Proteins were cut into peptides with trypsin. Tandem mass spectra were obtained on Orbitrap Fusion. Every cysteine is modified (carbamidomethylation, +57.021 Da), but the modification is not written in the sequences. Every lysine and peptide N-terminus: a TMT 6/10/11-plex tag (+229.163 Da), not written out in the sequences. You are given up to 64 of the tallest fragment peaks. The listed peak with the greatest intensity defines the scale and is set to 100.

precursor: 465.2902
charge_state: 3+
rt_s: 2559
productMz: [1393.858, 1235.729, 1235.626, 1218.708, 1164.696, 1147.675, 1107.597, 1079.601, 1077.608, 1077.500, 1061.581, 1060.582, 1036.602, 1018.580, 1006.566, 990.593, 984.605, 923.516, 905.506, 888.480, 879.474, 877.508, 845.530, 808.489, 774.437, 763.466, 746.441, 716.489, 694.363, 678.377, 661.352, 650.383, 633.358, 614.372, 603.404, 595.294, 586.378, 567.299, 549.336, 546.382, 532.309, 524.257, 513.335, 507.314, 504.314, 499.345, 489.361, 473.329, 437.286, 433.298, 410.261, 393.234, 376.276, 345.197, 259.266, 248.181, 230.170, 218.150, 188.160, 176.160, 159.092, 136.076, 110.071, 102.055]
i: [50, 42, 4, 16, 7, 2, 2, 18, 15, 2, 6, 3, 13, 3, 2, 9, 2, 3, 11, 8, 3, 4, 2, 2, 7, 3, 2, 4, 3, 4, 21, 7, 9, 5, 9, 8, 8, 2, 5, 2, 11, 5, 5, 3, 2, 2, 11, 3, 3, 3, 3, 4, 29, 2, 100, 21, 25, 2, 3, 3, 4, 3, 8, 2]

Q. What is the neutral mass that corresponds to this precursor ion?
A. 1392.849 Da = 3 × (m/z − 1.00728).

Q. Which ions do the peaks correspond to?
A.
| m/z | ion |
|---|---|
| 376.276 | y1 |
| 489.361 | y2 |
| 603.404 | y3 |
| 716.489 | y4 |
| 845.530 | y5 |
| 393.234 | b1 |
| 549.336 | b2 |
| 678.377 | b3 |
| 905.506 | b5 |
| 586.378 | y3-NH3 |
| 984.605 | y6-NH3 |
| 532.309 | b2-NH3 |
| 661.352 | b3-NH3 |
| 774.437 | b4-NH3 |
| 888.480 | b5-NH3 |
| 650.383 | a3 |
| 877.508 | a5 |
| 1393.858 | precursor |
| 102.055 | imm. E |
| 136.076 | imm. Y |
| 230.170 | whole tag |

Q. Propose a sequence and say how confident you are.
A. YRELNLK
Confidence: confident, 99%